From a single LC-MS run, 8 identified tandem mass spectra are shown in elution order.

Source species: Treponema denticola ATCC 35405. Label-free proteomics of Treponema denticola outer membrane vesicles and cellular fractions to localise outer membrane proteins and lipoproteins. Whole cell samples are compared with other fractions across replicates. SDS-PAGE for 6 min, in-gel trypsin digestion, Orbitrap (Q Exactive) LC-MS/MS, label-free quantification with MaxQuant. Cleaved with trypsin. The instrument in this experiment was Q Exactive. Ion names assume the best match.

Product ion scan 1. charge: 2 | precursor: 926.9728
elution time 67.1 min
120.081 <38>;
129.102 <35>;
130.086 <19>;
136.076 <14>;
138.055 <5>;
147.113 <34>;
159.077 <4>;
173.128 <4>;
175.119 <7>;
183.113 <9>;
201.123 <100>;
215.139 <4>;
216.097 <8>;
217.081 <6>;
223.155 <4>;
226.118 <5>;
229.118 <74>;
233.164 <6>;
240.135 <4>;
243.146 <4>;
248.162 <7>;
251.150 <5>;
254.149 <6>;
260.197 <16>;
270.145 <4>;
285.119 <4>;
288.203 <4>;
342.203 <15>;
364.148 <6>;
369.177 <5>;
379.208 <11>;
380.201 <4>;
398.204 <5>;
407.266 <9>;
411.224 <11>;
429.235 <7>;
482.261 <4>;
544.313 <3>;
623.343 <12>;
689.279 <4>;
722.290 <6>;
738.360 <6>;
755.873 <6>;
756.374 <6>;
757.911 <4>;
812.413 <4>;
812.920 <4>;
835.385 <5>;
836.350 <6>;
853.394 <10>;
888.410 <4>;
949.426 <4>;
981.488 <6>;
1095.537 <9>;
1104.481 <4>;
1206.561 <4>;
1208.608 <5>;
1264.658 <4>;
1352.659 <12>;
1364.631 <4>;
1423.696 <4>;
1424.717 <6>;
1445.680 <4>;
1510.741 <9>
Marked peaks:
m/z 147.113: y1 +K
m/z 260.197: y2 +I
m/z 407.266: y3 +F
m/z 623.343: y5 +SE
m/z 738.360: y6 +D
m/z 853.394: y7 +D
m/z 981.488: y8 +K
m/z 1095.537: y9 +N
m/z 1208.608: y10 +L
m/z 1352.659: y12 +GS
m/z 1423.696: y13 +A
m/z 1510.741: y14 +S
m/z 755.873: y14(2+)
m/z 812.413: y15(2+) +L
m/z 229.118: b2 +DI
m/z 342.203: b3 +L
m/z 429.235: b4 +S
m/z 1445.680: b14
m/z 129.102: y1-H2O
m/z 130.086: y1-NH3
m/z 835.385: y7-H2O
m/z 411.224: b4-H2O
m/z 482.261: b5-H2O
m/z 201.123: a2
m/z 159.077: SA internal
m/z 216.097: SAG internal
m/z 217.081: SE internal
m/z 243.146: NK internal
m/z 364.148: SEF internal
m/z 120.081: imm F
m/z 756.374: y14(2+) iso1
m/z 812.920: y15(2+) iso1
Best match: DILSAGSLNKDDSEFIK via the M+1 peak, 0.99

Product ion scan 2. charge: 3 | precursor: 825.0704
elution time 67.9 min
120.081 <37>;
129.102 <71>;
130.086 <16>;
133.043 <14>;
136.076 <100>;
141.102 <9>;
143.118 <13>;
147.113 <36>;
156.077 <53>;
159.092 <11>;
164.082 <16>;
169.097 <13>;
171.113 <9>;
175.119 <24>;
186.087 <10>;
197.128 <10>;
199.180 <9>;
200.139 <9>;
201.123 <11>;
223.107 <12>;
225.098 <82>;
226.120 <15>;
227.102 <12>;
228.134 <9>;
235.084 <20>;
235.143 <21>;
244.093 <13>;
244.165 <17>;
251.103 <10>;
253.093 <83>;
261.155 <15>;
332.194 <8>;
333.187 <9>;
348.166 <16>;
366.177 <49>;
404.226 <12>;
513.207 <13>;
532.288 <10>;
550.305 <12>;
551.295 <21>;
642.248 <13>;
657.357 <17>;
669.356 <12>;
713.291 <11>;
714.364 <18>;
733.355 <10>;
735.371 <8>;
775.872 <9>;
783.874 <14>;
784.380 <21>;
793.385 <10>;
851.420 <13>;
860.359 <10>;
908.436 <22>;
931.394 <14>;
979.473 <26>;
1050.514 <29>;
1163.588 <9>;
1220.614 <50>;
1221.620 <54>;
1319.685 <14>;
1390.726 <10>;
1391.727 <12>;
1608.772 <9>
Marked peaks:
m/z 175.119: y1 +R
m/z 333.187: y3 +TG
m/z 404.226: y4 +A
m/z 551.295: y5 +F
m/z 714.364: y6 +Y
m/z 851.420: y7 +H
m/z 908.436: y8 +G
m/z 979.473: y9 +A
m/z 1050.514: y10 +A
m/z 1163.588: y11 +L
m/z 1220.614: y12 +G
m/z 1319.685: y13 +V
m/z 1390.726: y14 +A
m/z 775.872: y15(2+) +C(+57.02)
m/z 253.093: b2 +N(+0.98)H
m/z 366.177: b3 +I
m/z 550.305: b5 +IA
m/z 735.371: b7 +AN
m/z 235.084: b2-H2O
m/z 348.166: b3-H2O
m/z 532.288: b5-H2O
m/z 225.098: a2
m/z 143.118: AV-CO internal
m/z 171.113: AV internal
m/z 186.087: AN internal
m/z 228.134: AVG internal
m/z 244.093: NE internal
m/z 120.081: imm F
m/z 133.043: imm C(cam)
m/z 136.076: imm Y
m/z 1221.620: y12 iso1
m/z 1391.727: y14 iso1
Best match: N(+0.98)HIIAANEGC(+57.02)AVGLAAGHYFATGR via the M+2 peak, 0.90

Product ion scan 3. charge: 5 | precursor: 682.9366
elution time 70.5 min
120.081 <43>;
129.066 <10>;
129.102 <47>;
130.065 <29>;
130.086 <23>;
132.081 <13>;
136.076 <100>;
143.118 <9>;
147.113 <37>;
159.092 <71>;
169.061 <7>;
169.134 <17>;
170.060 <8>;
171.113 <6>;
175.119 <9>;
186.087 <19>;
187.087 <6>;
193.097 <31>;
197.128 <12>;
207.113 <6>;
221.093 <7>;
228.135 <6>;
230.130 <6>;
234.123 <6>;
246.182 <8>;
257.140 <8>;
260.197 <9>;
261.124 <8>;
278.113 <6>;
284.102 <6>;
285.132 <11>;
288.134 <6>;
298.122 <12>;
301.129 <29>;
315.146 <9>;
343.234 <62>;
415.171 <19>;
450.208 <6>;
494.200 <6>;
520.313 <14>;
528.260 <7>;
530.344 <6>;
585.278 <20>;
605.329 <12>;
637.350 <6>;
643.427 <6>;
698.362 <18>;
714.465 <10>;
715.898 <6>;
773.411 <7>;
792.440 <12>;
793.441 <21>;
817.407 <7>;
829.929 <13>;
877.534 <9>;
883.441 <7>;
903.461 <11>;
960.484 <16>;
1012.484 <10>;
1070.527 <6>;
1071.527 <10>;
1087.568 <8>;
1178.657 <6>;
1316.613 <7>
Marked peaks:
m/z 147.113: y1 +K
m/z 246.182: y2 +V
m/z 343.234: y3 +P
m/z 605.329: y5 +FD
m/z 817.407: y7 +PD
m/z 829.929: y14(2+)
m/z 903.461: y15(2+) +F
m/z 960.484: y16(2+) +N
m/z 1070.527: y18(2+) +GY
m/z 301.129: b2 +YH
m/z 415.171: b3 +N
m/z 528.260: b4 +I
m/z 585.278: b5 +G
m/z 698.362: b6 +I
m/z 883.441: b8 +GQ
m/z 1012.484: b9 +E
m/z 129.102: y1-H2O
m/z 130.086: y1-NH3
m/z 129.066: AG internal
m/z 143.118: IG-CO internal
m/z 169.134: PV-CO internal
m/z 171.113: IG internal
m/z 186.087: GQ internal
m/z 193.097: GY-CO internal
m/z 197.128: PV internal
m/z 221.093: GY internal
m/z 228.135: NI internal
m/z 278.113: YN internal
m/z 315.146: WAG internal
m/z 120.081: imm F
m/z 136.076: imm Y
m/z 159.092: imm W
Best match: YHNIGIGQEWAGYNFNDNTIRKPDFDPVK via the M+2 peak, 0.99

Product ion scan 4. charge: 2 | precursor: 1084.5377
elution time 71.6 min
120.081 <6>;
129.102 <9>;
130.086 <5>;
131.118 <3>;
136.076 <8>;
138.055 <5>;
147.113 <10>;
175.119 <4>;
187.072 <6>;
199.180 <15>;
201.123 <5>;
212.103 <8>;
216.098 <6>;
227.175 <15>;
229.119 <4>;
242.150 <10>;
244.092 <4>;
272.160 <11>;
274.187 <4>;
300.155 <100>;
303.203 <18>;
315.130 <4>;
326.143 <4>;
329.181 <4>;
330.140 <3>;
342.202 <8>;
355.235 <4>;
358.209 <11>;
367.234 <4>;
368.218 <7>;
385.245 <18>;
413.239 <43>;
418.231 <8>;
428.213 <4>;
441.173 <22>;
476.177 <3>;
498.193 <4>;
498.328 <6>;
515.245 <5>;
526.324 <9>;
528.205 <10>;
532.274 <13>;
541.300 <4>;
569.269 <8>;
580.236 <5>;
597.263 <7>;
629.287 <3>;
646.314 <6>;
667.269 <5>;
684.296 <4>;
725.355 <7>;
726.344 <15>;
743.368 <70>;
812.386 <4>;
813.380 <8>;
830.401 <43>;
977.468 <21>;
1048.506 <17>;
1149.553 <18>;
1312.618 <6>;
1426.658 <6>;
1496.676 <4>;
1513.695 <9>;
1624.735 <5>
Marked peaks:
m/z 147.113: y1 +K
m/z 303.203: y3 +GV
m/z 418.231: y4 +D
m/z 532.274: y5 +N
m/z 646.314: y6 +N
m/z 743.368: y7 +P
m/z 830.401: y8 +S
m/z 977.468: y9 +F
m/z 1048.506: y10 +A
m/z 1149.553: y11 +T
m/z 1312.618: y12 +Y
m/z 1426.658: y13 +N
m/z 1513.695: y14 +S
m/z 187.072: b2 +AD
m/z 300.155: b3 +I
m/z 413.239: b4 +I
m/z 526.324: b5 +L
m/z 129.102: y1-H2O
m/z 130.086: y1-NH3
m/z 515.245: y5-NH3
m/z 629.287: y6-NH3
m/z 725.355: y7-H2O
m/z 726.344: y7-NH3
m/z 812.386: y8-H2O
m/z 813.380: y8-NH3
m/z 1496.676: y14-NH3
m/z 1624.735: y15-NH3
m/z 272.160: a3
m/z 385.245: a4
m/z 498.328: a5
m/z 199.180: II-CO internal
m/z 201.123: DI-CO internal
m/z 212.103: PN internal
m/z 216.098: QS internal
m/z 227.175: II internal
m/z 229.119: DI internal
m/z 242.150: LQ internal
m/z 326.143: PNN internal
m/z 329.181: LQS internal
m/z 330.140: QSN internal
m/z 342.202: DII internal
m/z 355.235: ILQ internal
m/z 441.173: PNND internal
m/z 498.193: PNNDG internal
m/z 597.263: PNNDGV internal
m/z 120.081: imm F
m/z 136.076: imm Y
Best match: ADIILQSNYTAFSPNNDGVK via the M+1 peak, 0.99

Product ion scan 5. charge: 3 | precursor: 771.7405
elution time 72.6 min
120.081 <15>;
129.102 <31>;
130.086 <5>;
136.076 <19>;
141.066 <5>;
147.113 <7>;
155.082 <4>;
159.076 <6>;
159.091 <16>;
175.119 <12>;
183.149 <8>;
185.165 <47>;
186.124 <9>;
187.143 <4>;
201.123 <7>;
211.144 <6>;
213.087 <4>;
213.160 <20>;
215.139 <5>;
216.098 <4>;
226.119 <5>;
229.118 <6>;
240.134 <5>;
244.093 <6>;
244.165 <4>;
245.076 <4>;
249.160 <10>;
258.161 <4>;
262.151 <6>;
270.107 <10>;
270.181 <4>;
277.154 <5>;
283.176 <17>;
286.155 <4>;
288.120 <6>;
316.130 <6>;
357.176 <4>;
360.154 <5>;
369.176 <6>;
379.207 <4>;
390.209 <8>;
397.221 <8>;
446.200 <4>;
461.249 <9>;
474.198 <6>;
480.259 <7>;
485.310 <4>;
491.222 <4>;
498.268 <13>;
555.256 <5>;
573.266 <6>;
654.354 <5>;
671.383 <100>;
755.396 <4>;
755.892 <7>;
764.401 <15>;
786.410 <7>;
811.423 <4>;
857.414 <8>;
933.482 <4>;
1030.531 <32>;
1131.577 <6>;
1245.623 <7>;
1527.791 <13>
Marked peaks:
m/z 175.119: y1 +R
m/z 390.209: y3 +SQ
m/z 461.249: y4 +A
m/z 671.383: y6 +PI
m/z 786.410: y7 +D
m/z 933.482: y8 +F
m/z 1030.531: y9 +P
m/z 1131.577: y10 +T
m/z 1245.623: y11 +N
m/z 1527.791: y14 +PGK
m/z 764.401: y14(2+)
m/z 213.160: b2 +IV
m/z 270.181: b3 +G
m/z 286.155: y2-NH3
m/z 654.354: y6-NH3
m/z 755.892: y14-NH3(2+)
m/z 755.396: b14-NH3(2+)
m/z 185.165: a2
m/z 141.066: GT-H2O internal
m/z 155.082: PG internal
m/z 159.076: GT internal
m/z 183.149: PI-CO internal
m/z 186.124: GK internal
m/z 211.144: PI internal
m/z 213.087: DP internal
m/z 216.098: NT internal
m/z 270.107: GTE-H2O internal
m/z 283.176: PGK internal
m/z 288.120: GTE internal
m/z 316.130: EW internal
m/z 360.154: PFD internal
m/z 397.221: PGKN internal
m/z 474.198: GTEW internal
m/z 498.268: PGKNT internal
m/z 120.081: imm F
m/z 159.091: imm W
Best match: IVGTEWVPGKNTPFDPIASQR via the M+1 peak, 0.99

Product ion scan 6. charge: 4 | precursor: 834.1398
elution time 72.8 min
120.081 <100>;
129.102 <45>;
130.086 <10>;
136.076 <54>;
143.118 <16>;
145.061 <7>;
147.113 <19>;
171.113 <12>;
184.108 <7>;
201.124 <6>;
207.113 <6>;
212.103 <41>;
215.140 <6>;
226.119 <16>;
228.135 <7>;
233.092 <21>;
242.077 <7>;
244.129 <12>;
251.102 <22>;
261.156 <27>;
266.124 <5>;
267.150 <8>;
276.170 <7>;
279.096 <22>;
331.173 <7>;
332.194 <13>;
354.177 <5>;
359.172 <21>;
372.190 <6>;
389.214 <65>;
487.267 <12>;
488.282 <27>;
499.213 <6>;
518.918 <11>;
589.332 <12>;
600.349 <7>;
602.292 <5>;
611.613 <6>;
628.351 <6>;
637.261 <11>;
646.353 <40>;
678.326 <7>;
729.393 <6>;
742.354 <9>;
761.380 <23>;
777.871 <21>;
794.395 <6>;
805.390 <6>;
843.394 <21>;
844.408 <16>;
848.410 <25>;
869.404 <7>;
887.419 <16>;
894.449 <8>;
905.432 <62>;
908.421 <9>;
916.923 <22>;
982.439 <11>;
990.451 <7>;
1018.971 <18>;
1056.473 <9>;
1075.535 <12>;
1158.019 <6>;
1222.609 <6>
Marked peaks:
m/z 147.113: y1 +K
m/z 261.156: y2 +N
m/z 332.194: y3 +A
m/z 389.214: y4 +G
m/z 488.282: y5 +V
m/z 589.332: y6 +T
m/z 646.353: y7 +G
m/z 761.380: y8 +D
m/z 848.410: y9 +S
m/z 905.432: y10 +G
m/z 1075.535: y12 +GL
m/z 1222.609: y13 +F
m/z 279.096: b2 +YD
m/z 637.261: b5 +PNF
m/z 916.923: b15(2+)
m/z 611.613: b15(3+)
m/z 982.439: b16(2+) +M
m/z 1158.019: b19(2+) +FFG
m/z 129.102: y1-H2O
m/z 130.086: y1-NH3
m/z 244.129: y2-NH3
m/z 372.190: y4-NH3
m/z 887.419: y10-H2O
m/z 742.354: y15-NH3(2+)
m/z 777.871: y16-NH3(2+)
m/z 990.451: b8-NH3
m/z 251.102: a2
m/z 143.118: GL-CO internal
m/z 145.061: GS internal
m/z 171.113: GL internal
m/z 184.108: PN-CO internal
m/z 201.124: TV internal
m/z 212.103: PN internal
m/z 228.135: GLG internal
m/z 266.124: HQ internal
m/z 276.170: FK internal
m/z 359.172: PNF internal
m/z 487.267: PNFK internal
m/z 600.349: PNFKL internal
m/z 729.393: PNFKLE internal
m/z 120.081: imm F
m/z 136.076: imm Y
Best match: YDPNFKLEDKDMHQAMFFGLGSDGTVGANK via the M+1 peak, 0.99

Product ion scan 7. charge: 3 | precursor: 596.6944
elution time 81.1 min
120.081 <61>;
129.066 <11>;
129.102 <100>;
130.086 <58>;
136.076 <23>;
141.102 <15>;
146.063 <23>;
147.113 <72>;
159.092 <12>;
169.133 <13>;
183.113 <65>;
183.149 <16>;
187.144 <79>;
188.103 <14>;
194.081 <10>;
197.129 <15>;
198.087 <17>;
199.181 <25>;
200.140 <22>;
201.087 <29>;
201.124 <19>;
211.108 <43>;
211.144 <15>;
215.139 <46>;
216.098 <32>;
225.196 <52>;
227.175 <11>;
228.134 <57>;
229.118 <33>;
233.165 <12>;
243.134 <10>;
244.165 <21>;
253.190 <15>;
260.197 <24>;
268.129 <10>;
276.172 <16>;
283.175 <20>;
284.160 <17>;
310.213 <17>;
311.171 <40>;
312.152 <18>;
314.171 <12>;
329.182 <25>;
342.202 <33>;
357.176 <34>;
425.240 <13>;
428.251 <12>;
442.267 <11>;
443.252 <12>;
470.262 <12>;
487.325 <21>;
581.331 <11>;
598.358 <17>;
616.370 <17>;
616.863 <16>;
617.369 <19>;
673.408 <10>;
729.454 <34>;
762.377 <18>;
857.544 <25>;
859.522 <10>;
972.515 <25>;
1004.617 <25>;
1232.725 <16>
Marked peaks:
m/z 147.113: y1 +K
m/z 260.197: y2 +L
m/z 187.144: y3(2+) +L
m/z 487.325: y4 +N
m/z 244.165: y4(2+)
m/z 616.370: y5 +E
m/z 729.454: y6 +L
m/z 857.544: y7 +K
m/z 1004.617: y8 +F
m/z 1232.725: y10 +DL
m/z 616.863: y10(2+)
m/z 673.408: y11(2+) +I
m/z 228.134: b2 +LN
m/z 329.182: b3 +T
m/z 442.267: b4 +L
m/z 129.102: y1-H2O
m/z 130.086: y1-NH3
m/z 598.358: y5-H2O
m/z 211.108: b2-NH3
m/z 311.171: b3-H2O
m/z 312.152: b3-NH3
m/z 425.240: b4-NH3
m/z 200.140: a2
m/z 188.103: NT-CO internal
m/z 197.129: TL-H2O internal
m/z 198.087: NT-H2O internal
m/z 199.181: LI-CO internal
m/z 201.124: ID-CO internal
m/z 215.139: TL internal
m/z 216.098: NT internal
m/z 227.175: LI internal
m/z 229.118: ID internal
m/z 243.134: LE internal
m/z 276.172: FK internal
m/z 342.202: LID internal
m/z 357.176: LEN internal
m/z 443.252: TLID internal
m/z 470.262: LENL internal
m/z 120.081: imm F
m/z 617.369: y10(2+) iso1
Best match: LNTLIDLFKLENLLK via the M+1 peak, 0.99

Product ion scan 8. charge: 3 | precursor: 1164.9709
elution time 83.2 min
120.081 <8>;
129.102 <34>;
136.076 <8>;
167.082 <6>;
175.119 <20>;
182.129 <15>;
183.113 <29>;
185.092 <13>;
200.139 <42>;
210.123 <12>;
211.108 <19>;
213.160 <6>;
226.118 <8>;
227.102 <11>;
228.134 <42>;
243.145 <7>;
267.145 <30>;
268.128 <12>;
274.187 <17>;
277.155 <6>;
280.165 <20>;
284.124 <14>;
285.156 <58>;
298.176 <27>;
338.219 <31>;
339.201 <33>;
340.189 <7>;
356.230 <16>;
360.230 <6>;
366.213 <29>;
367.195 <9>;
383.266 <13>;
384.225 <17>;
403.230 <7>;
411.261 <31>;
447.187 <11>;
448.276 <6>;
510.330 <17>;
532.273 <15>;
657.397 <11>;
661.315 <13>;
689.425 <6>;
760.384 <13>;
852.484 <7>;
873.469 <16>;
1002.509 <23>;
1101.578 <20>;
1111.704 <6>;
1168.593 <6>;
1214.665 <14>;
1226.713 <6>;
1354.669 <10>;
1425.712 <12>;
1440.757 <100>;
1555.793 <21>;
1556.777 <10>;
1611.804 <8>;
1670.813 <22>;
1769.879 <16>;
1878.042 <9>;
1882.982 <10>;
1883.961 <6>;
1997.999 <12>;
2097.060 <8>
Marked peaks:
m/z 175.119: y1 +R
m/z 274.187: y2 +V
m/z 403.230: y3 +E
m/z 532.273: y4 +E
m/z 661.315: y5 +E
m/z 760.384: y6 +V
m/z 873.469: y7 +L
m/z 1002.509: y8 +E
m/z 1101.578: y9 +V
m/z 1214.665: y10 +L
m/z 1440.757: y12 +PE
m/z 1555.793: y13 +D
m/z 1670.813: y14 +D
m/z 1769.879: y15 +V
m/z 1997.999: y17 +DL
m/z 2097.060: y18 +V
m/z 228.134: b2 +QV
m/z 285.156: b3 +G
m/z 384.225: b4 +V
m/z 210.123: b2-H2O
m/z 211.108: b2-NH3
m/z 267.145: b3-H2O
m/z 268.128: b3-NH3
m/z 366.213: b4-H2O
m/z 367.195: b4-NH3
m/z 200.139: a2
m/z 356.230: a4
m/z 167.082: PS-H2O internal
m/z 185.092: PS internal
m/z 213.160: IV internal
m/z 227.102: PE internal
m/z 243.145: NK internal
m/z 280.165: PSI-H2O internal
m/z 298.176: PSI internal
m/z 340.189: PEL internal
m/z 360.230: IVF internal
m/z 411.261: PSII internal
m/z 510.330: PSIIV internal
m/z 657.397: PSIIVF internal
m/z 120.081: imm F
Best match: QVGVPSIIVFLNKVDLVDDPELVELVEEEVR via the M+1 peak, 0.98